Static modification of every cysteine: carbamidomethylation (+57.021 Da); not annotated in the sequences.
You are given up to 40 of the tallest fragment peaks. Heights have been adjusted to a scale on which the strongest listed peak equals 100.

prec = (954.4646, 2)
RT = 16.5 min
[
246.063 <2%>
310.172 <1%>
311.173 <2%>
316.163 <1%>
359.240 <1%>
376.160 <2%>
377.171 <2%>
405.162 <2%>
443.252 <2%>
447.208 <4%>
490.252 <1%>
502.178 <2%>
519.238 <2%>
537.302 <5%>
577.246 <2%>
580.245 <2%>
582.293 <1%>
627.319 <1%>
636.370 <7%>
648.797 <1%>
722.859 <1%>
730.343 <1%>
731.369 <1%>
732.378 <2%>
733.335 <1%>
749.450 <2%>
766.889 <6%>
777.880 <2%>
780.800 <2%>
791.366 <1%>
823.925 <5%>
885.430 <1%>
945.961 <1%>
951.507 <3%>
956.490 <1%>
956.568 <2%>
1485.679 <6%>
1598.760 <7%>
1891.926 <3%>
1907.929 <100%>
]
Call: MMIAATNSHDSIVNIYK
Confidence: 99%
Formula: C82H134N22O26S2; Calculated mass: 1906.9281 Da; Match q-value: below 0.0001; Source protein: Target of rapamycin complex 1 subunit KOG1 (KOG1, P38873); Residues: 1532-1548; Species: Saccharomyces cerevisiae
Annotated peaks:
[
246.063 <2%> (unknown)
310.172 <1%> (y2+)
311.173 <2%> (unknown)
316.163 <1%> (unknown)
359.240 <1%> (unknown)
376.160 <2%> (unknown)
377.171 <2%> (unknown)
405.162 <2%> (unknown)
443.252 <2%> (unknown)
447.208 <4%> (b4+)
490.252 <1%> (unknown)
502.178 <2%> (unknown)
519.238 <2%> (unknown)
537.302 <5%> (y4+)
577.246 <2%> (unknown)
580.245 <2%> (b11++)
582.293 <1%> (unknown)
627.319 <1%> (unknown)
636.370 <7%> (y5+)
648.797 <1%> (unknown)
722.859 <1%> (y13-NH3++)
730.343 <1%> (unknown)
731.369 <1%> (y13++)
732.378 <2%> (unknown)
733.335 <1%> (b7+)
749.450 <2%> (y6+)
766.889 <6%> (y14++)
777.880 <2%> (unknown)
780.800 <2%> (unknown)
791.366 <1%> (b15-NH3++)
823.925 <5%> (unknown)
885.430 <1%> (unknown)
945.961 <1%> (p-NH3++)
951.507 <3%> (y8+)
956.490 <1%> (unknown)
956.568 <2%> (unknown)
1485.679 <6%> (b14+)
1598.760 <7%> (b15+)
1891.926 <3%> (unknown)
1907.929 <100%> (p+)
]

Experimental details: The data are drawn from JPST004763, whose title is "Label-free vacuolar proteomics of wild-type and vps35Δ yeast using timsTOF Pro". Sample origin: Saccharomyces cerevisiae. Sample conditions: strain: BY4741; material: isolated vacuoles; genotype: vps35 deletion; time: stationary phase. Digestion of the proteins employed trypsin. The instrument was timsTOF Pro.